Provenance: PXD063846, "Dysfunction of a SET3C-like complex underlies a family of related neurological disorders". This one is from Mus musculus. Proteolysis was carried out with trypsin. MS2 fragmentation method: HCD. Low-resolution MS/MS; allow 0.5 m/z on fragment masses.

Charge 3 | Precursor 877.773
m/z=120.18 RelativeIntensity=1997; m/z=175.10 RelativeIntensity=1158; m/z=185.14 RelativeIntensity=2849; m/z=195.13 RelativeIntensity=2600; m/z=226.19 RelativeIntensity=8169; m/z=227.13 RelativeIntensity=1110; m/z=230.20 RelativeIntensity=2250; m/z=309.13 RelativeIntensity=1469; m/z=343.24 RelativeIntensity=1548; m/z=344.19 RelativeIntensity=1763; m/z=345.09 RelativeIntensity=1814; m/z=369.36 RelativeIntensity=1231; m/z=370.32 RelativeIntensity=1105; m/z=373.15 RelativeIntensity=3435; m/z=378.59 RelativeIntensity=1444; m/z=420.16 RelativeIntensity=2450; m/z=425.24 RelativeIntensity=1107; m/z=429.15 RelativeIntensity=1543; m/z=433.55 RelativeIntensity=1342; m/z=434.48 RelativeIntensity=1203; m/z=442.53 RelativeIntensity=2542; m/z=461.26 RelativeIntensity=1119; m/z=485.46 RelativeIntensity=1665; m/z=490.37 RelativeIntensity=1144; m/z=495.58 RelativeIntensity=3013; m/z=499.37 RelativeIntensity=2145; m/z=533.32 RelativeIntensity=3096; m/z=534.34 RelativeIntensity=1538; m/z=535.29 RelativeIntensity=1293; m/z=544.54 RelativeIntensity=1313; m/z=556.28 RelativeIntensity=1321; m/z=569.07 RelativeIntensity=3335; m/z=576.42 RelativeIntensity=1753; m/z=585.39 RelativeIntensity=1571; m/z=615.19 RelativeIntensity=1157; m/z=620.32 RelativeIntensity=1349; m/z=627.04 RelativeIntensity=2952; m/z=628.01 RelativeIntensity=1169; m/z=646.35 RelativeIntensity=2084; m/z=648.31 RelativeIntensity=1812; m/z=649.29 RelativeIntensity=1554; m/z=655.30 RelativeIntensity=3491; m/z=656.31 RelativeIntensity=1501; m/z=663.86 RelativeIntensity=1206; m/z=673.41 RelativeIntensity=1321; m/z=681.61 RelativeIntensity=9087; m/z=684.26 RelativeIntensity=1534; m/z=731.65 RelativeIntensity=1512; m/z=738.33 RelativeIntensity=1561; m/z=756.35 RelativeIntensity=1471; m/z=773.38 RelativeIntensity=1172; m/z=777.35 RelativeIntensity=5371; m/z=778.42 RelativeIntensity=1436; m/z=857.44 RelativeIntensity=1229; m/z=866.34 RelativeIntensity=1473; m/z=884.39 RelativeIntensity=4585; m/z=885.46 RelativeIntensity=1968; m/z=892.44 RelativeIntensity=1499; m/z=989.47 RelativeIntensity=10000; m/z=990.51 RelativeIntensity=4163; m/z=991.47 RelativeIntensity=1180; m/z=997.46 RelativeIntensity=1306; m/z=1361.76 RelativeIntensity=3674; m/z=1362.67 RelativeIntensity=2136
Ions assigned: 175.10 y1+ | 420.16 y4+ | 533.32 y5+ | 646.35 y6+ | 777.35 y7+ | 892.44 y8+ | 989.47 y9+ | 495.58 y9++ | 569.07 y10++ | 1361.76 y12+ | 681.61 y12++ | 195.13 b2+ | 309.13 b3+ | 556.28 b5+ | 655.30 b6+ | 756.35 b7+ | 378.59 b7++ | 884.39 b8+ | 997.46 b9+ | 499.37 b9++ | 585.39 b11++ | 684.26 b13++ | 773.38 y14-H2O++ | 738.33 b7-H2O+ | 866.34 b8-H2O+ | 627.04 b12-H2O++ | 120.18 F immonium | 656.31 b6+ isotope | 778.42 y7+ isotope | 885.46 b8+ isotope | 990.51 y9+ isotope | 1362.67 y12+ isotope
First choice: GHNGW[+3.9949]VTQIATTPQFPDMILSASR
Conf.: 0.80